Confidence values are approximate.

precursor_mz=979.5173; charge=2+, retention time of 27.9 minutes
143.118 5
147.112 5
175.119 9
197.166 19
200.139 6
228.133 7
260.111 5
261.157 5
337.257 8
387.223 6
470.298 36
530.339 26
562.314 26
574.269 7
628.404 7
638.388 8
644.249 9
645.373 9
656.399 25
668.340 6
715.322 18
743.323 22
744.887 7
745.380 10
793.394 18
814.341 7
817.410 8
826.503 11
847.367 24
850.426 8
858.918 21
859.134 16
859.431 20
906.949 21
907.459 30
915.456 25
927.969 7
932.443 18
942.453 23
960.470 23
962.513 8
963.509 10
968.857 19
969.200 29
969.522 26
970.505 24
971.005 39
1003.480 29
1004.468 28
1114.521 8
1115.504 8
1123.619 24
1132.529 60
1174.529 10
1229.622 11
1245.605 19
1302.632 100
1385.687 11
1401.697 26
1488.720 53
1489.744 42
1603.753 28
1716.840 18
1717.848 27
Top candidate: KILDSVGIEADD[Carbamidomethyl]DRLNK
Estimated confidence: 0.80
Also possible: KILDSVGIEAD[Carbamidomethyl]DDRLNK, 0.05
The site of the modification is ambiguous.
Species: Homo sapiens
Identified fragments, taking the likeliest candidate: y1 = 147.112, y2 = 261.157, y4 = 530.339, y5 = 645.373, y6 = 817.410, y7 = 932.443, y8 = 1003.480, y9 = 1132.529, y10 = 1245.605, y11 = 1302.632, y12 = 1401.697, y13 = 1488.720, y14 = 1603.753, y15 = 1716.840, y15^2 = 858.918, y16^2 = 915.456, b4 = 470.298, b6 = 656.399, b8 = 826.503, y9-18 = 1114.521, y9-17 = 1115.504, y16-17^2 = 906.949, b3-18 = 337.257, b6-18 = 638.388, a6 = 628.404, precursor-18^2 = 970.505, precursor-17^2 = 971.005, LN-28 internal = 200.139, LN internal = 228.133, y15 13C = 1717.848

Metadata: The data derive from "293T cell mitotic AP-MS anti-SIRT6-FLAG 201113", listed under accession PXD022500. The sample was taken from Homo sapiens. Conditions of this sample: strain: HEK293T; material: cells; treatment: paclitaxel (mitotic arrest); time: mitosis; medium: DMEM with 10% fetal bovine serum; extract: anti-FLAG immunoprecipitation, in-gel digest. Protease for the digest: trypsin. Fragment spectra were generated by HCD and measured on Q Exactive HF.